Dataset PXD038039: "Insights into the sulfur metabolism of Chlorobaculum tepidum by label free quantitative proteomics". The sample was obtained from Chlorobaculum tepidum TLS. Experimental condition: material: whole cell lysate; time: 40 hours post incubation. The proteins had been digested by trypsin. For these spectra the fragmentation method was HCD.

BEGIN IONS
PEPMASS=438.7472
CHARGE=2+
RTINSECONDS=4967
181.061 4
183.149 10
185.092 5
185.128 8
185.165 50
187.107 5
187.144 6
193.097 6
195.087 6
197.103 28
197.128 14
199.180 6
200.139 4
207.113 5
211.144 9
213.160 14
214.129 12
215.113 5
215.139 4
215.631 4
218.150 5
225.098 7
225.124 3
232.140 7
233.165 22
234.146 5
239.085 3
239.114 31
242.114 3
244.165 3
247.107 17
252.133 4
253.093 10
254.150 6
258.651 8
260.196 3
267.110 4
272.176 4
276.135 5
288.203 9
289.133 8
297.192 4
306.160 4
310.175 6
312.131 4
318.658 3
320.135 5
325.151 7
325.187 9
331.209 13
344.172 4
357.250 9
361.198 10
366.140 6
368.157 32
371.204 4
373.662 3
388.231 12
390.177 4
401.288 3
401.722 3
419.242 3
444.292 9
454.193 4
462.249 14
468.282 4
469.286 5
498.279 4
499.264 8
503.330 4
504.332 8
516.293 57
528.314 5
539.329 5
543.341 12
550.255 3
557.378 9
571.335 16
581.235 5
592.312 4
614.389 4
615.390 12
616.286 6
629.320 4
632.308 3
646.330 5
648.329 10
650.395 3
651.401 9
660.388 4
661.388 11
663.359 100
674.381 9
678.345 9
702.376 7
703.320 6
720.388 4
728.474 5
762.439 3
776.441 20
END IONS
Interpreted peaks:
* 663.359 = y5
* 516.293 = y4
* 197.103 = b2-NH3
* 571.335 = b5
* 214.129 = b2
* 543.341 = a5
* 361.198 = b3
* 674.381 = a6
* 258.651 = y4 2+
* 289.133 = y2-NH3
* 499.264 = y4-NH3
* 702.376 = b6
* 646.330 = y5-NH3
* 344.172 = b3-NH3
* 306.160 = y2
* 401.722 = y6-NH3 2+
* 419.242 = y3
Proposed peptide: GRFPIMR, 99%
Mods: none; Monoisotopic mass: 875.4800 Da; Intensity explained: 32%; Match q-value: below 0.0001; Taxon: Chlorobaculum tepidum; Observed mass: 875.480 Da; Residues whose order the peaks leave open: G1-R2